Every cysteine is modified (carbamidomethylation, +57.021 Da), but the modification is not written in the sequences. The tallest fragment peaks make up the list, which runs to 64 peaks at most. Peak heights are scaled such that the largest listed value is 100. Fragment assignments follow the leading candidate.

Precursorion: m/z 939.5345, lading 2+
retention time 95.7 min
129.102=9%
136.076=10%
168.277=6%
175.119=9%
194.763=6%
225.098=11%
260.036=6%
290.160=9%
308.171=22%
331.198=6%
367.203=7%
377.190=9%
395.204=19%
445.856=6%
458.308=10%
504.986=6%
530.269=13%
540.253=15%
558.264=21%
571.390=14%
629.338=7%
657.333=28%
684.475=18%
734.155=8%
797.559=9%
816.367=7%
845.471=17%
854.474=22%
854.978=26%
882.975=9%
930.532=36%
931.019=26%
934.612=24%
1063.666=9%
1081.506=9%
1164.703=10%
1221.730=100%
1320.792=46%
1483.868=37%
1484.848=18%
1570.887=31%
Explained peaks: 175.119: y1 | 458.308: y4 | 571.390: y5 | 684.475: y6 | 797.559: y7 | 934.612: y8 | 1063.666: y9 | 1164.703: y10 | 1221.730: y11 | 1320.792: y12 | 1483.868: y13 | 1570.887: y14 | 854.474: y15 2+ | 882.975: y16 2+ | 308.171: b3 | 395.204: b4 | 558.264: b5 | 657.333: b6 | 1081.506: b10 | 845.471: y15-H2O 2+ | 290.160: b3-H2O | 377.190: b4-H2O | 540.253: b5-H2O | 530.269: a5 | 629.338: a6 | 930.532: precursor-H2O 2+ | 931.019: precursor-NH3 2+ | 225.098: int HS | 136.076: Imm-Y | 854.978: y15 2+ iso1
Proposed peptide: LGHSYVGTEHILLGLIR
ID confidence: secure, 99%
Other contenders: none close
Formula: C86H140N24O23
Precursor error: +1.1 ppm
Residues whose order the peaks leave open: G14-I16

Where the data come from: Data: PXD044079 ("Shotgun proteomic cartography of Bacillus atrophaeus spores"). Sample species: Bacillus atrophaeus ATCC 9372. Enzymatic digestion was performed using trypsin. The instrument was Q Exactive HF.